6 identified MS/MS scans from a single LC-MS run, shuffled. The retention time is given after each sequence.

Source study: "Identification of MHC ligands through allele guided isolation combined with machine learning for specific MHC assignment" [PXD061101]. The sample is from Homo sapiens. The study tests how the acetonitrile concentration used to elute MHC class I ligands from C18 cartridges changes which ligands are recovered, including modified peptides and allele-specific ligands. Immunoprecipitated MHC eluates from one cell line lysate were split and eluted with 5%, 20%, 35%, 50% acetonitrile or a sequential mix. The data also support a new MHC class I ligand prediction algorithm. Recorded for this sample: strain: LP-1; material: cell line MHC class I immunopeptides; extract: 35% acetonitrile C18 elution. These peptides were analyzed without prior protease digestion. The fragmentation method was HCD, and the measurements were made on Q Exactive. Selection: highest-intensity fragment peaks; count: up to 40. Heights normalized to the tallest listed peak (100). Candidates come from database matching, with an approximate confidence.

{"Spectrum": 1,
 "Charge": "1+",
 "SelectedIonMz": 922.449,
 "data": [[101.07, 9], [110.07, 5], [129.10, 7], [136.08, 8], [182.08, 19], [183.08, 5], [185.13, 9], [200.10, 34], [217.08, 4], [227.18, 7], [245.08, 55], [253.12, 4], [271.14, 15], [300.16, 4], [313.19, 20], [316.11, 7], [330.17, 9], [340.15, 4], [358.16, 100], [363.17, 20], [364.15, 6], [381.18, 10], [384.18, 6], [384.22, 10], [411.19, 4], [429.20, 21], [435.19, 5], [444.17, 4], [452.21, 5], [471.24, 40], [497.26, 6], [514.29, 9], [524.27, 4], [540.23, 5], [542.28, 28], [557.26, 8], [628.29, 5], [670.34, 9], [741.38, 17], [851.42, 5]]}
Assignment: DEILAQAY
How sure: confident
Lower-ranked matches: nothing close
Peak labels:
ion	m/z
y1	182.08
y2	253.12
y3	381.18
y4	452.21
b2	245.08
b3	358.16
b4	471.24
b5	542.28
b6	670.34
b7	741.38
y3-H2O	363.17
y4-NH3	435.19
b5-H2O	524.27
a2	217.08
a3	330.17
a5	514.29
internal LA	185.13
internal AQ	200.10
internal IL	227.18
internal AQA	271.14
internal LAQ	313.19
internal LAQA	384.22
immonium Q	101.07
immonium Y	136.08
Recorded at 52.2 min

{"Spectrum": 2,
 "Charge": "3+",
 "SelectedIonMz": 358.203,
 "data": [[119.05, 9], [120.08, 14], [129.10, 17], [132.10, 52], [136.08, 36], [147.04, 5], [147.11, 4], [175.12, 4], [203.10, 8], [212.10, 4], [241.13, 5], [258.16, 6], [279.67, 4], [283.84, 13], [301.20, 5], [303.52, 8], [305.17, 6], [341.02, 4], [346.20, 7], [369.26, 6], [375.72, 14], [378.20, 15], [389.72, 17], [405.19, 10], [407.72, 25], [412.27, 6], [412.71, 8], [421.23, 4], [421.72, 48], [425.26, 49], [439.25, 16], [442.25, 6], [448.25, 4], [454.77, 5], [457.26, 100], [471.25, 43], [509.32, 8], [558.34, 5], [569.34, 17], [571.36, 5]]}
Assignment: TRM[Oxidation]PPRSVL
How sure: confident
Lower-ranked matches: nothing close
Peak labels:
ion	m/z
y1	132.10
y5	571.36
b2	258.16
b3	405.19
b3++	203.10
b6++	378.20
b7++	421.72
b8++	471.25
b2-NH3	241.13
b7-H2O++	412.71
Recorded at 15.5 min

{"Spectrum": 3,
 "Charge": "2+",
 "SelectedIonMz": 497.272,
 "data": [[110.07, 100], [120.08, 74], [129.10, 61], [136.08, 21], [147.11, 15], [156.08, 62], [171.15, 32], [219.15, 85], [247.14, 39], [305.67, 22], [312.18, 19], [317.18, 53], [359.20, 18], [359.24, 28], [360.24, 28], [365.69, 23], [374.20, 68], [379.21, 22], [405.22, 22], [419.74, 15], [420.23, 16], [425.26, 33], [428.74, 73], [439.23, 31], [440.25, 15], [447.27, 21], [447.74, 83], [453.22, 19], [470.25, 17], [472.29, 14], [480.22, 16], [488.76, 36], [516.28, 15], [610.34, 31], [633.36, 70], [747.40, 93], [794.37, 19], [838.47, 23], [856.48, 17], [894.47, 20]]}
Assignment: VFNHAIRH
How sure: confident
Lower-ranked matches: nothing close
Peak labels:
ion	m/z
y1	156.08
y2	312.18
y3	425.26
y5	633.36
y5++	317.18
y6	747.40
y6++	374.20
y7	894.47
y7++	447.74
b2	247.14
b7	838.47
b7++	419.74
y6-NH3++	365.69
y7-NH3++	439.23
a2	219.15
precursor-NH3++	488.76
immonium H	110.07
immonium F	120.08
Recorded at 13.1 min

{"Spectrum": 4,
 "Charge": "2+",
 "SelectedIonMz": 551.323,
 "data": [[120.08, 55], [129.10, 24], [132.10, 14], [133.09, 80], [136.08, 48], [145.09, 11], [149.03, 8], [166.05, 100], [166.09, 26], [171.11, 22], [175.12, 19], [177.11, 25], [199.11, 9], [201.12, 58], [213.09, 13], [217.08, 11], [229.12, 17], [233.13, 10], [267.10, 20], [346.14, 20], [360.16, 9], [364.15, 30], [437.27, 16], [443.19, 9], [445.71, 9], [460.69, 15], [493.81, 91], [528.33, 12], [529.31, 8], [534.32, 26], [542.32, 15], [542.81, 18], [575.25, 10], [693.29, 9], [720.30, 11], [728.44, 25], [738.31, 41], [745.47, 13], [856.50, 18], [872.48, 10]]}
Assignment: DIQSILRTR
How sure: confident
Lower-ranked matches: nothing close
Peak labels:
ion	m/z
y1	175.12
y6	745.47
y7++	437.27
y8++	493.81
b2	229.12
y4-NH3	528.33
y6-NH3	728.44
y7-NH3	856.50
a2	201.12
precursor-H2O++	542.32
precursor-NH3++	542.81
Recorded at 47.5 min

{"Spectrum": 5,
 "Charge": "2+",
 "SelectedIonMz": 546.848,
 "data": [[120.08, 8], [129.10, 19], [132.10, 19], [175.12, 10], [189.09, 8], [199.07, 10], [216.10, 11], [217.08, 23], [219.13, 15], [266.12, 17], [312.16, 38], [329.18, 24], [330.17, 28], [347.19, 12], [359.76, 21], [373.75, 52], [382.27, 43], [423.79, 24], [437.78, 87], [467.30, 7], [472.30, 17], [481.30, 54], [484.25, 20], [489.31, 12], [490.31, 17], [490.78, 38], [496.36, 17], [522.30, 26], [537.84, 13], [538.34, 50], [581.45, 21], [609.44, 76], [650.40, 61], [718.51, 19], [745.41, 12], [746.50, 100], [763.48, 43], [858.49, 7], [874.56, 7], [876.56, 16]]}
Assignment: LRLLIHQSL
How sure: confident
Lower-ranked matches: nothing close
Peak labels:
ion	m/z
y1	132.10
y2	219.13
y3	347.19
y4	484.25
y8++	490.31
b4	496.36
b5	609.44
b6	746.50
b6++	373.75
b7	874.56
b7++	437.78
b8++	481.30
y3-H2O	329.18
y3-NH3	330.17
b8-H2O++	472.30
a5	581.45
a6	718.51
precursor-H2O++	537.84
precursor-NH3++	538.34
internal QS	216.10
internal HQ	266.12
Recorded at 50.5 min

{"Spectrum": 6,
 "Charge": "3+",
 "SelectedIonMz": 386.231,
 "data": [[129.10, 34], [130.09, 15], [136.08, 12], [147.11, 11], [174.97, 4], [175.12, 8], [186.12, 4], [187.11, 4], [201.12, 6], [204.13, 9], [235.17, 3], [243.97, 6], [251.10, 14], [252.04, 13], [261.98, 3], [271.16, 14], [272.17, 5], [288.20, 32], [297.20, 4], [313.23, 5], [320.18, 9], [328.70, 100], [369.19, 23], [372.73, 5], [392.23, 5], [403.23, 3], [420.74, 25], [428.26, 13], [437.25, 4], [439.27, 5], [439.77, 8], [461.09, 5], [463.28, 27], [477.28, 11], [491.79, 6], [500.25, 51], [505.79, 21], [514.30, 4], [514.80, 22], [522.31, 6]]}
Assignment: RLRDLEGIGK
How sure: confident
Lower-ranked matches: nothing close
Peak labels:
ion	m/z
y1	147.11
y2	204.13
b4++	271.16
b6++	392.23
b7++	420.74
b8++	477.28
b9++	505.79
y1-H2O	129.10
y1-NH3	130.09
y2-H2O	186.12
y2-NH3	187.11
Recorded at 20.4 min